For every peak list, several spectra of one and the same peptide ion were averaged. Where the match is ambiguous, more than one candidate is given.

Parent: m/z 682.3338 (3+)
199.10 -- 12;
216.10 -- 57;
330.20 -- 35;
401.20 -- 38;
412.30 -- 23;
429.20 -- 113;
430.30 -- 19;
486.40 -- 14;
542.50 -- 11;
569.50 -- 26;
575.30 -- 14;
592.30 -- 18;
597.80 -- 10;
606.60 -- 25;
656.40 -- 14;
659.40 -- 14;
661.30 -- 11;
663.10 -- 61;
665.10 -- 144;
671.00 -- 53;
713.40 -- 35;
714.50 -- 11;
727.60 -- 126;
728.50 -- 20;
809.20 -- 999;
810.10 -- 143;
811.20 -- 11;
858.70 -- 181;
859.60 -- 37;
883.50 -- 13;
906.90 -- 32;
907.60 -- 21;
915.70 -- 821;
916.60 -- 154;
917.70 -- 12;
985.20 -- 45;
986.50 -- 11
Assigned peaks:
656.40	y6
713.40	y7
883.50	y9
606.60	y12++
663.10	y13++
727.60	y14++
809.20	y15++
858.70	y16++
915.70	y17++
216.10	b2
330.20	b3
429.20	b4
592.30	b5
412.30	b4-NH3
401.20	a4
430.30	b4 M+1
714.50	y7 M+1
Ranked matches:
- SQNVYELQEAGIGGICHAR | 0.99
Mods: none
Intensity explained: 77%
Cleavages seen: 9 of 18
Protein match: Vitellogenin-2 (VTG2, P02845)
Protein's organism: Gallus gallus
Order not shown by the fragments: S1-Q2, Q8-A10, G11-I12, G14-R19

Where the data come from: The sample originates from Gallus gallus. Spectra were acquired by CID fragmentation. Low-resolution MS/MS; allow 0.5 m/z on fragment masses.